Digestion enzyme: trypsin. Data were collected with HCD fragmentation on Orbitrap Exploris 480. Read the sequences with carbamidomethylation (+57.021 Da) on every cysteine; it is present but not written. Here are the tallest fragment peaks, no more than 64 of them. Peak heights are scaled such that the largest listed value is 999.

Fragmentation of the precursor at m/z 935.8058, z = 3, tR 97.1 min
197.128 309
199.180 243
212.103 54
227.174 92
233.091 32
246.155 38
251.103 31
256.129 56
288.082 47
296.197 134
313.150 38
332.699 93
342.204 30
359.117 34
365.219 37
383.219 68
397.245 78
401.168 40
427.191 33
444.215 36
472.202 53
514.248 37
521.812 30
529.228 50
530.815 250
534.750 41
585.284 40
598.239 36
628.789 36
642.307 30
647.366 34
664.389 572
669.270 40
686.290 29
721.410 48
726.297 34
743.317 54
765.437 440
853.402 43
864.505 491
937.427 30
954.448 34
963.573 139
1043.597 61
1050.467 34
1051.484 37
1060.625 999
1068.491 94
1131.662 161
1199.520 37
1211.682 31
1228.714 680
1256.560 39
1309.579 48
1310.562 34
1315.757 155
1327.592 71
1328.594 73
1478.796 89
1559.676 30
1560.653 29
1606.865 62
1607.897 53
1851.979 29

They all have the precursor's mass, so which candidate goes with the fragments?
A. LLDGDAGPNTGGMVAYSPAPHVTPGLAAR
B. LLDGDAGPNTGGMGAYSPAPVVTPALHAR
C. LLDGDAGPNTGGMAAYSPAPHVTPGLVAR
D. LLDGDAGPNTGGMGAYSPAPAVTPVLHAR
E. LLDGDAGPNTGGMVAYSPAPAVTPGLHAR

B, LLDGDAGPNTGGMGAYSPAPVVTPALHAR.

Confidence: 0.99
Explained peaks: {"y2+": 246.16, "y3+": 383.22, "y6+": 664.39, "y6++": 332.70, "y7+": 765.44, "y8+": 864.51, "y9+": 963.57, "y10+": 1060.63, "y10++": 530.82, "y11+": 1131.66, "y12+": 1228.71, "y13+": 1315.76, "y14+": 1478.80, "y16+": 1606.87, "y19+": 1851.98, "b2+": 227.17, "b3+": 342.20, "b5+": 514.25, "b6+": 585.28, "b7+": 642.31, "b9+": 853.40, "b10+": 954.45, "b12+": 1068.49, "b13+": 1199.52, "b14+": 1256.56, "b15+": 1327.59, "y6-NH3+": 647.37, "y10-NH3+": 1043.60, "y10-H2O++": 521.81, "y12-NH3+": 1211.68, "b10-NH3+": 937.43, "b12-H2O+": 1050.47, "b12-NH3+": 1051.48, "b15-H2O+": 1309.58, "b15-NH3+": 1310.56, "b17-H2O+": 1559.68, "b17-NH3+": 1560.65, "a2+": 199.18, "internal-PV": 197.13, "internal-PN": 212.10, "internal-YS-H2O": 233.09, "internal-YS": 251.10, "internal-SPA": 256.13, "internal-DGD": 288.08, "internal-PVV": 296.20, "internal-PNT": 313.15, "internal-DGDA": 359.12, "internal-PAPV": 365.22, "internal-PVVT": 397.25, "internal-LDGD": 401.17, "internal-PNTGG": 427.19, "b15+ isotope": 1328.59}